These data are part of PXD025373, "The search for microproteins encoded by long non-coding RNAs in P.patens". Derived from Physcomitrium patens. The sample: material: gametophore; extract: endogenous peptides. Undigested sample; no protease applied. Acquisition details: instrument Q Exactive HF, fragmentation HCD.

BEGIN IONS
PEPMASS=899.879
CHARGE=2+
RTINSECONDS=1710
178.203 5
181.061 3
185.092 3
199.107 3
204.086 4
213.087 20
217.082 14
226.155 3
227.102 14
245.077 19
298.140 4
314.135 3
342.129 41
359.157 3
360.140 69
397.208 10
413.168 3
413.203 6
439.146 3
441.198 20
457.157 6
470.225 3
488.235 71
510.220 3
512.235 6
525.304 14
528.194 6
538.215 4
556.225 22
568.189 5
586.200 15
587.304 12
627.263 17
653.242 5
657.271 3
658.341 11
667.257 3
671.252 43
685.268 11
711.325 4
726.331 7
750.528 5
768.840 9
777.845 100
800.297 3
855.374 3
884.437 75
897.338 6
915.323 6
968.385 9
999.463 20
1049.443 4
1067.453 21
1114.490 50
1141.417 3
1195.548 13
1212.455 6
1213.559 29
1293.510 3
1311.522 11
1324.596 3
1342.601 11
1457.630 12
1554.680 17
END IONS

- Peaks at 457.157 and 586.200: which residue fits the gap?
  The gap is 129.043, which matches glutamate (E), residue mass 129.043.

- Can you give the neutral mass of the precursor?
  1797.743 Da, obtained as 2 × (m/z − 1.00728).

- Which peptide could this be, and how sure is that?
  DEPDEVDDPEAVKPED 0.99

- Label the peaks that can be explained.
  * 360.140 = y3 +PED
* 488.235 = y4 +K
* 587.304 = y5 +V
* 658.341 = y6 +A
* 884.437 = y8 +PE
* 999.463 = y9 +D
* 1114.490 = y10 +D
* 1213.559 = y11 +V
* 1342.601 = y12 +E
* 1457.630 = y13 +D
* 1554.680 = y14 +P
* 777.845 = y14++
* 245.077 = b2 +DE
* 342.129 = b3 +P
* 457.157 = b4 +D
* 586.200 = b5 +E
* 685.268 = b6 +V
* 800.297 = b7 +D
* 915.323 = b8 +D
* 1141.417 = b10 +PE
* 1212.455 = b11 +A
* 1311.522 = b12 +V
* 768.840 = b14++ +KP
* 470.225 = y4-H2O
* 1195.548 = y11-H2O
* 1324.596 = y12-H2O
* 439.146 = b4-H2O
* 568.189 = b5-H2O
* 667.257 = b6-H2O
* 1293.510 = b12-H2O
* 217.082 = a2
* 314.135 = a3
* 657.271 = a6
* 185.092 = internal PD-CO
* 199.107 = internal EP-CO
* 213.087 = internal PD
* 226.155 = internal KP
* 227.102 = internal EP
* 298.140 = internal PEA
* 397.208 = internal PEAV
* 413.168 = internal DPEA
* 441.198 = internal PDEV
* 525.304 = internal PEAVK
* 556.225 = internal PDEVD
* 671.252 = internal PDEVDD